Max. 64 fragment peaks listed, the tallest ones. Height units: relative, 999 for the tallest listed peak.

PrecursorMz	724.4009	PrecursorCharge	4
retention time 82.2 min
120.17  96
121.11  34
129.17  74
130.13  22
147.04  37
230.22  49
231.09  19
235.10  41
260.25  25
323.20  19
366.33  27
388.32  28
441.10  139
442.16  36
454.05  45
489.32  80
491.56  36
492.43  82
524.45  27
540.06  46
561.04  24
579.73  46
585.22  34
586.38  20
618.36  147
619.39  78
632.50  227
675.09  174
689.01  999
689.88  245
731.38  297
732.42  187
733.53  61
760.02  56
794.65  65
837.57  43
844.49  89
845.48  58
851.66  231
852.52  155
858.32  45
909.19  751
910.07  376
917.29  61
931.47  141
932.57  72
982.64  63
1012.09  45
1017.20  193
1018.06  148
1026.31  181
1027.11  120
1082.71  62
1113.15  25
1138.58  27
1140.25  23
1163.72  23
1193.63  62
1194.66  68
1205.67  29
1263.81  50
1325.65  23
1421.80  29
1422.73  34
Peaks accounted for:
- 689.01: b13 2+
- 909.19: b17 2+
- 731.38: y6
- 851.66: b16 2+
- 632.50: b12 2+
- 1017.20: b19-H2O 2+
- 1026.31: b19 2+
- 618.36: y5
- 931.47: y8 or y17 2+
- 120.17: imm. F
- 844.49: y7
- 489.32: y4
- 619.39: y5 M+1
- 1194.66: b22-H2O 2+
- 982.64: b18 2+
- 1193.63: y10
- 1082.71: b20 2+
- 845.48: y7 M+1
- 147.04: y1
- 1421.80: y12
- 388.32: y3
- 366.33: y6 2+
- 260.25: y2
Best candidate: DLPRIEGRPGATLPPMDFSILETKLK [firm, 99%]
Modified residues: none; Formula: C130H216N34O38S; Monoisotopic mass: 2893.5735 Da; Precursor mass error: +0.3 ppm; Explained intensity: 58%; Bond coverage: 13 of 25; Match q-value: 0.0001; Source protein: Pyruvate carboxylase (LOC108715122, A0A1L8GCZ4); Position in protein: 970-995; Neutral mass: 2893.574 Da; Order taken from the database: D1-T12, P15-M16

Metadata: Species of origin: Xenopus laevis. Sample details: material: egg extract; extract: biotinylated H3.3 N-terminal tail peptide pull-down, streptavidin beads. Cleavage enzyme: trypsin. For these measurements the instrument was Orbitrap Fusion and fragmentation was done by HCD. Fragment masses are of low resolution, good to about 0.5 m/z.